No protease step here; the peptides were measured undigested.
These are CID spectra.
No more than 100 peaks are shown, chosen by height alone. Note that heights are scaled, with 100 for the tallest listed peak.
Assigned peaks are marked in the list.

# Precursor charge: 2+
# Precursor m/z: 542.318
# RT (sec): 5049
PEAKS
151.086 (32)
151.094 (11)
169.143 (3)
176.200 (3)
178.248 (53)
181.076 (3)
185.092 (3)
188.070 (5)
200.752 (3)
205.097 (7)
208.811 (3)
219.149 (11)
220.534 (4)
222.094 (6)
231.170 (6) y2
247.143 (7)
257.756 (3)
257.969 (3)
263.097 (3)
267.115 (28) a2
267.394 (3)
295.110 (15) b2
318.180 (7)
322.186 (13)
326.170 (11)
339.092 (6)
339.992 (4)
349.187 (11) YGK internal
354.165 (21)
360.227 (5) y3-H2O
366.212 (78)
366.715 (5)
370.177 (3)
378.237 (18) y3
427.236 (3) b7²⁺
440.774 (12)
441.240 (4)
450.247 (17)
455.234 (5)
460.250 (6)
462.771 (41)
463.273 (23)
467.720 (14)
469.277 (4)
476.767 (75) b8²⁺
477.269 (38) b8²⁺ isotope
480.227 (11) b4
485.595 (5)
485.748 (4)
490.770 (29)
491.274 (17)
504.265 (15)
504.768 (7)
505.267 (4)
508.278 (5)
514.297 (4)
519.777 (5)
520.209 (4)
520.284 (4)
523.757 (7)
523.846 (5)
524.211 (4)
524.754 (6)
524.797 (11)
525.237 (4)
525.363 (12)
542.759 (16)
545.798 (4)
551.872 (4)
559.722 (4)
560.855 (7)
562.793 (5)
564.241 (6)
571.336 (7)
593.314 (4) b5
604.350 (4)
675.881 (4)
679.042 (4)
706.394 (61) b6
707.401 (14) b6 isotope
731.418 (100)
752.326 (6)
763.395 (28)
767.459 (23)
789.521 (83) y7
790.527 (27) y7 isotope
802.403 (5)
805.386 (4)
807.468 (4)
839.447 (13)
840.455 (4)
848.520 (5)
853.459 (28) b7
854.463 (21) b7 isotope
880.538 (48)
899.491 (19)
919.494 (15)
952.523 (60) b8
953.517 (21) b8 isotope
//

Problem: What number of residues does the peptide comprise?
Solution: It has 9 residues.

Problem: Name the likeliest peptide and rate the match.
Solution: MYGKIIFVL (prob. 99%)

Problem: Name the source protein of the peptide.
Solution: Glycophorin-B (GYPB, P06028), residues 1 to 9; the same sequence is also encoded elsewhere (other genes: 2).

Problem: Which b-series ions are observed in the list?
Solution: b2, b4, b5, b6, b7 and b8.

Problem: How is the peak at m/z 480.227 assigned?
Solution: The signal at m/z 480.227 is annotated b4: the first 4 residues (MYGK), charge 1+.